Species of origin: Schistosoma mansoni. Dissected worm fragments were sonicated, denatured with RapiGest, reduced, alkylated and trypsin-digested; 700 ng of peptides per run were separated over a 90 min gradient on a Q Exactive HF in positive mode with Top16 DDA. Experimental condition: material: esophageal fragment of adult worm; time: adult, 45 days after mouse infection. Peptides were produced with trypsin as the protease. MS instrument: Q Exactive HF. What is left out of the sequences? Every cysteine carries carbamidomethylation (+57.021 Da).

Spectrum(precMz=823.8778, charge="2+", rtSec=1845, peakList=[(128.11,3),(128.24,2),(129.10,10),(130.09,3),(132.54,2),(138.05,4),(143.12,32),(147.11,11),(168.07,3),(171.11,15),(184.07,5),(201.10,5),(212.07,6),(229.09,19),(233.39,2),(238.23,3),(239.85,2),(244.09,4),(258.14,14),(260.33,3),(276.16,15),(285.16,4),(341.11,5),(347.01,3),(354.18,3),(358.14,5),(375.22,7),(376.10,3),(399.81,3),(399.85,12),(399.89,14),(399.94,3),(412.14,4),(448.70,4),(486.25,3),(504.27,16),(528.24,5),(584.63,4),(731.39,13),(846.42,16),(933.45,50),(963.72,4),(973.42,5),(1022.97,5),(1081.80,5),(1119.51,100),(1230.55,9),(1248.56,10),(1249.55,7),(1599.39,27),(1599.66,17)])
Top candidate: AVNNEGESDNLEVEK
Probability correct: 99%
Chemical formula: C66H107N19O30; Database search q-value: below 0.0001; Observed mass: 1645.741 Da; Order taken from the database: A1-V2, G6-E7, N10-L11
Peak annotations:
129.10: y1-18
130.09: y1-17
143.12: a2
147.11: y1
171.11: b2
201.10: int NN-28
229.09: int NN
244.09: int NE
258.14: y2-18
276.16: y2
285.16: b3
358.14: int NNE
375.22: y3
486.25: y4-18
504.27: y4
528.24: b5
731.39: y6
846.42: y7
933.45: y8
1119.51: y10
1230.55: y11-18
1248.56: y11